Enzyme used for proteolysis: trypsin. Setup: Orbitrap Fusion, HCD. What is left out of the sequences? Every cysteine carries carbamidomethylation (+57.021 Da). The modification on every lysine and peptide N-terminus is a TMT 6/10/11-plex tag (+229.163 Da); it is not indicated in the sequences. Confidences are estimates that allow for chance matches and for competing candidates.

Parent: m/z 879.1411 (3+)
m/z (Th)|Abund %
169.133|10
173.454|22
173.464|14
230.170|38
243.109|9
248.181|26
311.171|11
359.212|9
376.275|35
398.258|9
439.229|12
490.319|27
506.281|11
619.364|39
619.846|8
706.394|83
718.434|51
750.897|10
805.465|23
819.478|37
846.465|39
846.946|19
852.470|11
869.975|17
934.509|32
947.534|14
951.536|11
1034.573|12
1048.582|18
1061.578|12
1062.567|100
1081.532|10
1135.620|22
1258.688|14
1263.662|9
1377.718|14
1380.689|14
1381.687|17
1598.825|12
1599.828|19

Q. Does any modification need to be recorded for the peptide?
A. None.

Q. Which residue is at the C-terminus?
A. Lysine [K].

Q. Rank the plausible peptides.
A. EFLVSEQPVNQSTQISENK (0.99)

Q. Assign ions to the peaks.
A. {"230.170": "cleaved tag", "243.109": "internal NQ", "311.171": "internal PVN", "359.212": "b(1)+", "376.275": "y(1)+", "439.229": "internal QPVN", "490.319": "y(2)+", "506.281": "b(2)+", "619.364": "b(3)+", "706.394": "y(4)+", "718.434": "b(4)+", "805.465": "b(5)+", "819.478": "y(5)+", "934.509": "b(6)+", "947.534": "y(6)+", "1034.573": "a(7)+", "1048.582": "y(7)+", "1062.567": "b(7)+", "1135.620": "y(8)+", "1258.688": "b(9)+", "1377.718": "y(10)+"}

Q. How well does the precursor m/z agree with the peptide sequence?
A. The expected m/z is 879.1375, making the error +4.1 ppm.

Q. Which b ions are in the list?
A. b1, b2, b3, b4, b5, b6, b7 and b9.

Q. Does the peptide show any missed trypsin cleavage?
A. There are none.

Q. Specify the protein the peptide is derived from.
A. Very large A-kinase anchor protein (CRYBG3, Q68DQ2), residues 1357 to 1375.